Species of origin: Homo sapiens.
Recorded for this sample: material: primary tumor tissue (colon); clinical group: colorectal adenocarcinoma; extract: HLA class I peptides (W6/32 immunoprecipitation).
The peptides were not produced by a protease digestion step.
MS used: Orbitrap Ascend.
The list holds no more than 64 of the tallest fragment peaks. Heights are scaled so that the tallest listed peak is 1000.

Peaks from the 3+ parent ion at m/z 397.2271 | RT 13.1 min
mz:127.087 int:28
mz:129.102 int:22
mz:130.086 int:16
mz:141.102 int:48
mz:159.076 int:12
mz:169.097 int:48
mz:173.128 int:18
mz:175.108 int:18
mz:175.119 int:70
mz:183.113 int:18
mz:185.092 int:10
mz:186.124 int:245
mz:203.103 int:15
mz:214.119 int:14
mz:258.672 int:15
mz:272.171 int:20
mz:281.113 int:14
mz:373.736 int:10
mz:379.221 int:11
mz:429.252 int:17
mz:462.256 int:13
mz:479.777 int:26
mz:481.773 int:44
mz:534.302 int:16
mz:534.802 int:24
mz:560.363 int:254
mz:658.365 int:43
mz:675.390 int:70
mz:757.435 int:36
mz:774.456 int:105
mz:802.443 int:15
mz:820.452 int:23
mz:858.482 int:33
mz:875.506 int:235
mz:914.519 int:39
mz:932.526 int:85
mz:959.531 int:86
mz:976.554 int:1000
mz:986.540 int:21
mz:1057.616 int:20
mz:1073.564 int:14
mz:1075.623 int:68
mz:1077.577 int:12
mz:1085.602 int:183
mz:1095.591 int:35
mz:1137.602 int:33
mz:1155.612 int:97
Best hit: NVTTVDTKRR [0.99]
Modified residues: none
Molecular formula: C48H88N18O17
Calculated monoisotopic mass: 1188.6575 Da
Matched intensity: 73%
Cleavages seen: 7 of 9
Taxon: Homo sapiens
Residues whose order the peaks leave open: T7-R9
Annotated peaks:
* 175.119 = y1+
* 560.363 = y4+
* 675.390 = y5+
* 774.456 = y6+
* 875.506 = y7+
* 976.554 = y8+
* 1075.623 = y9+
* 214.119 = b2+
* 272.171 = y4-NH3++
* 658.365 = y5-NH3+
* 757.435 = y6-NH3+
* 379.221 = y6-NH3++
* 858.482 = y7-NH3+
* 429.252 = y7-H2O++
* 959.531 = y8-NH3+
* 479.777 = y8-H2O++
* 1057.616 = y9-H2O+
* 186.124 = a2+
* 175.108 = internal TT-CO
* 185.092 = internal TT-H2O
* 203.103 = internal TT